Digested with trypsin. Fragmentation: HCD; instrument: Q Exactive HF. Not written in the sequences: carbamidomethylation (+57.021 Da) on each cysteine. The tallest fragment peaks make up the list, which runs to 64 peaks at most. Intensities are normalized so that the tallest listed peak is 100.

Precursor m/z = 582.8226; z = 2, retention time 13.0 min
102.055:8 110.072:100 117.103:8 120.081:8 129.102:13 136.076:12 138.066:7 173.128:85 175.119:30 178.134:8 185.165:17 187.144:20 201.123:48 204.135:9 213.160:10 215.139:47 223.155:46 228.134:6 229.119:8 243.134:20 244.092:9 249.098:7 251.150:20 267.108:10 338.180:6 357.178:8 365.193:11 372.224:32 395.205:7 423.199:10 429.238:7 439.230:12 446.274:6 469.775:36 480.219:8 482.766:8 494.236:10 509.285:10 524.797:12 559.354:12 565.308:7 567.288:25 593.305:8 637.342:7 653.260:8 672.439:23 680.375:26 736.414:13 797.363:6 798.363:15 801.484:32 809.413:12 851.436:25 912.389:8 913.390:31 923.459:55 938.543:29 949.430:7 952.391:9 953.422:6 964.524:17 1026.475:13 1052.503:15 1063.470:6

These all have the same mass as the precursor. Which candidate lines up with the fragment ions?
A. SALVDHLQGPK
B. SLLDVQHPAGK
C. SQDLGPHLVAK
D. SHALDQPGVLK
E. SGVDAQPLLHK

SLLDVQHPAGK, labeled B. Looking at matched b and y ions, we get 1 for A, 10 for B, 0 for C, 0 for D and 0 for E.

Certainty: confident
Peaks accounted for: 204.14 -> y2; 372.22 -> y4; 509.29 -> y5; 637.34 -> y6; 736.41 -> y7; 851.44 -> y8; 964.52 -> y9; 482.77 -> y9^2; 201.12 -> b2; 429.24 -> b4; 129.10 -> y1-18; 173.13 -> a2; 365.19 -> internal VQH; 480.22 -> internal DVQH; 110.07 -> H immonium